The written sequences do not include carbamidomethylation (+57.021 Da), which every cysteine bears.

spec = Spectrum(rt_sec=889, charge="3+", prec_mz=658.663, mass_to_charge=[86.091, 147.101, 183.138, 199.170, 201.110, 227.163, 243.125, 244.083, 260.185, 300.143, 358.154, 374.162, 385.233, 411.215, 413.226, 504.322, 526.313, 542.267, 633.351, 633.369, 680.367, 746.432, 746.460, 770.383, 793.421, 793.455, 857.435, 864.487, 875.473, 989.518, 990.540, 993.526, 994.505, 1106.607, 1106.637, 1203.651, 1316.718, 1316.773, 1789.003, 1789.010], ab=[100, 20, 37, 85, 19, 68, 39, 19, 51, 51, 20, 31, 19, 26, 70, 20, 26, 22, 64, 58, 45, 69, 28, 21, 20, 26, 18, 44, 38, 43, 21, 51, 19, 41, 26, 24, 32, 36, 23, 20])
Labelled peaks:
- 504.322: y4
- 633.369: y5 +E
- 746.460: y6 +I
- 875.473: y7 +E
- 989.518: y8 +N
- 770.383: b7
- 857.435: b8 +S
Call: ILADIEDSQNEIEMLLK
Confidence: 0.90
Close rivals: nothing close
Modifications: none
Molecular formula: C85H144N20O31S
Calculated mass: 1973.0027 Da
Bonds covered: 7 of 16
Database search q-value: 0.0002
Protein match: Uncharacterized protein HP_1531 (HP_1531, P64665)
Position in protein: 8-24
Taxon: Helicobacter pylori

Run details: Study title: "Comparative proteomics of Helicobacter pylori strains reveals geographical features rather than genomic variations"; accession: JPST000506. Sample details: organism: Helicobacter pylori. Digest: trypsin.